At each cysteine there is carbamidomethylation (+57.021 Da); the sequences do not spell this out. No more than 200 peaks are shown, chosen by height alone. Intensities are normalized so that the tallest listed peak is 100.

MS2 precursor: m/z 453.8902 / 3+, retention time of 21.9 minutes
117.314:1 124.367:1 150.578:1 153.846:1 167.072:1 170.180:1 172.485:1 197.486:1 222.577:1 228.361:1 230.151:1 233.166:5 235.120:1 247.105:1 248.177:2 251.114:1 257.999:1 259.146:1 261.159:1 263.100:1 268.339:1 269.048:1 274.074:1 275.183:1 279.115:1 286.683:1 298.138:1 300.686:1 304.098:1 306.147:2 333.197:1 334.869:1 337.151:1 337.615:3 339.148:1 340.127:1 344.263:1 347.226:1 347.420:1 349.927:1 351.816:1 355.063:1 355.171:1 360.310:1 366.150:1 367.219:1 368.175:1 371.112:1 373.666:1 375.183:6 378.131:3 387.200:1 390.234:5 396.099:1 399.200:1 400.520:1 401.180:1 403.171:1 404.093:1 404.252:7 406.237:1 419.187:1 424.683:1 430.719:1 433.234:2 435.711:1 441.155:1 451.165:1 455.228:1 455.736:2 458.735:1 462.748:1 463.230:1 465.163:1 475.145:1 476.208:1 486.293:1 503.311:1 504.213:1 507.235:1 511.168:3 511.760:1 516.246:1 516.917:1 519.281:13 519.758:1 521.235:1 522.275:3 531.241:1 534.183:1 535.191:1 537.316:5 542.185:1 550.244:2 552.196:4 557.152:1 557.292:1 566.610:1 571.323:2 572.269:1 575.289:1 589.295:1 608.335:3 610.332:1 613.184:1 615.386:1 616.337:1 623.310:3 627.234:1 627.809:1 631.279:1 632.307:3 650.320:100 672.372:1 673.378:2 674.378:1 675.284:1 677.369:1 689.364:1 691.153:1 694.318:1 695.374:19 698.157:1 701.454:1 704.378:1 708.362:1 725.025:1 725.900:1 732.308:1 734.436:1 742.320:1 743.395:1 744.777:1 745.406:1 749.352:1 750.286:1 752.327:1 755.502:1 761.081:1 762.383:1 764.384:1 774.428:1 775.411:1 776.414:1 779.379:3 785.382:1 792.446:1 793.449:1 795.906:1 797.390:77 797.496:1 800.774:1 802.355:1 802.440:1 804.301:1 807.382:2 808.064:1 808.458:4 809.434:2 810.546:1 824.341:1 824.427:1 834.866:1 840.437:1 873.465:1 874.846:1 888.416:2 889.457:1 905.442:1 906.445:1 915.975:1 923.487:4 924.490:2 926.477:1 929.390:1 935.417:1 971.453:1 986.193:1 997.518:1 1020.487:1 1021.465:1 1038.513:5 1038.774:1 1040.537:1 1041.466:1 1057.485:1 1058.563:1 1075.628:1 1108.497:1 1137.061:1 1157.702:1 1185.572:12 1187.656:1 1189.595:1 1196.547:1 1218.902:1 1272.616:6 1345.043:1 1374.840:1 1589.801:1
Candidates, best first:
1. SSFDDISAFKDK [firm]
PTMs: none
Molecular formula: C60H90N14O22
Calculated mass: 1358.6354 Da
Error: +9.8 ppm
Share of listed intensity explained: 16%
Taxon: Phytophthora nicotianae
Residues the ladder does not order: A8-F9, K10-K12
Ion assignments: y3 = 390.234; y5 = 608.335; y6 = 695.374; y7 = 808.458; y8 = 923.487; y9 = 1038.513; y9++ = 519.758; y10 = 1185.572; y11 = 1272.616; b5 = 552.196; y6-H2O = 677.369; y11-H2O++ = 627.809; b5-H2O = 534.183; y8 isotope = 924.490

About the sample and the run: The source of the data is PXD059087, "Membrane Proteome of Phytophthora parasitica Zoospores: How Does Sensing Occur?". Sample species: Phytophthora nicotianae. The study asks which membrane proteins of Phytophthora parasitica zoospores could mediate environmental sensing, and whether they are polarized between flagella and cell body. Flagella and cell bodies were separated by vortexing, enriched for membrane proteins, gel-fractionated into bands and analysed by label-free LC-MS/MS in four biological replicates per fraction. Sample conditions: material: zoospore flagella membrane fraction; time: zoospore stage; medium: V8 liquid medium, then 2% water agar for 7 days, zoospores released in water; extract: membrane-enriched (Mem-PER), SDS-PAGE gel band in-gel tryptic digest. Digestion was done with trypsin. Recorded on timsTOF Pro.